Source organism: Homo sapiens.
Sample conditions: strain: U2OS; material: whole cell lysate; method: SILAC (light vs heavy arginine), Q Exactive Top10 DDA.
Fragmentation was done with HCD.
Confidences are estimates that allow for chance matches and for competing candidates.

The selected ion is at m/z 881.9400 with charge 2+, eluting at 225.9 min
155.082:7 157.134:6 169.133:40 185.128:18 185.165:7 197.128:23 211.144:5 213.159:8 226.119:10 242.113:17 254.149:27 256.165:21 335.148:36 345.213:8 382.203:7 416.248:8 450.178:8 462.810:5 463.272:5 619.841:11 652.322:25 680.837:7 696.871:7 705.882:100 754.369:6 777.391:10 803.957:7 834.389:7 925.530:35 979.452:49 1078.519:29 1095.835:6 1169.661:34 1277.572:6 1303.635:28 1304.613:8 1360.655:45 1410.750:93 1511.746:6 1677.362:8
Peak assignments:
335.148  y2
450.178  y3
777.391  y6
979.452  y8
1078.519  y9
1303.635  y11
652.322  y11^2+
1360.655  y12
680.837  y12^2+
754.369  y13^2+
185.128  b2
256.165  b3
1410.750  b14-H2O
157.134  a2
155.082  internal-GP
226.119  internal-PQ
Likeliest peptide: ALAFGPQVSDTLLDC[Carbamidomethyl]R
Match confidence: 0.99
Molecular formula: C76H123N21O25S | Mass error: -3.7 ppm | Matched intensity: 50% | Protein: Dynactin subunit 1 (DCTN1, Q14203) | Location: 816-831 | Order taken from the database: A1-L2, P6-Q7, S9-D10, T11-L13, C15-R16